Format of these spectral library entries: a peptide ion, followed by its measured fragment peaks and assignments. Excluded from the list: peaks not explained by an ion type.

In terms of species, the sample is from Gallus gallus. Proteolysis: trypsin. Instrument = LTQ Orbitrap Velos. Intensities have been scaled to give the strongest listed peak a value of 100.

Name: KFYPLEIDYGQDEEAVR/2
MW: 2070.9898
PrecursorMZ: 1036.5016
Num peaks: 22
101.108 2 a1
102.055 1 Imm-E
120.081 4 Imm-F
136.076 4 Imm-Y
175.119 6 y1
276.172 1 b2
340.188 1 internal PLE
345.225 1 y3
411.240 2 a3
421.224 3 b3-H2O
439.234 10 b3
603.311 3 y5
903.418 4 y8
1006.520 2 b8
1066.485 5 y9
1181.512 7 y10
1294.594 6 y11
1423.640 5 y12
1536.711 3 y13
1633.768 35 y14
1796.834 11 y15
2071.997 100 precursor
Certainty: almost certain, 99%